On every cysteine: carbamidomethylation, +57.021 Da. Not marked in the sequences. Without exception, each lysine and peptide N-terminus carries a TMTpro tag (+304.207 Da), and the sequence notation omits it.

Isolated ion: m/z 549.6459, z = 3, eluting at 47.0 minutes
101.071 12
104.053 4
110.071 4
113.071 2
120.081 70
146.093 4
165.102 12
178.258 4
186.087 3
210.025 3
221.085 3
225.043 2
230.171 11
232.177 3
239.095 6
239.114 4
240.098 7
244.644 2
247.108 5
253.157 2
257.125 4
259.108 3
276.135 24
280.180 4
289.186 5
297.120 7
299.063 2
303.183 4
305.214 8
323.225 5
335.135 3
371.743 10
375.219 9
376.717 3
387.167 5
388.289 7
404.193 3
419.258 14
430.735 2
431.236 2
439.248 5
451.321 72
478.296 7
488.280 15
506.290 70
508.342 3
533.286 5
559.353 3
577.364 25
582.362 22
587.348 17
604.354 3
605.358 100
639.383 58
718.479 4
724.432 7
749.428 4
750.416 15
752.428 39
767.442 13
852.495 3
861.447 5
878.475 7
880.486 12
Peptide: NSVFQQGMK
Confidence: firm
Modifications: only the fixed ones; Elemental formula: C60[13C]14H121N15[15N]4O20S; Monoisotopic mass: 1645.9107 Da; Mass error: +3.1 ppm; Explained intensity: 78%; Observed mass: 1645.916 Da
Labelled peaks:
y1: 451.321
y2: 582.362
y3: 639.383
y4: 767.442
b1: 419.258
b2: 506.290
b3: 605.358
b4: 752.428
b5: 880.486
y4-H2O: 749.428
y4-NH3: 750.416
y5-NH3: 878.475
b2-H2O: 488.280
b3-H2O: 587.348
a2: 478.296
a3: 577.364
a4: 724.432
a5: 852.495
internal QG: 186.087
internal QQ: 257.125
internal FQ: 276.135
internal FQQ: 404.193
immonium Q: 101.071
immonium M: 104.053
immonium F: 120.081
cleaved tag: 305.214

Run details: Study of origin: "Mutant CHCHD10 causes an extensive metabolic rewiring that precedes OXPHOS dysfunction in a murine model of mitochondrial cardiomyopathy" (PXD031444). This sample is of Mus musculus origin. The proteins were cleaved with trypsin. MS instrument: Orbitrap Fusion Lumos | fragmentation: HCD.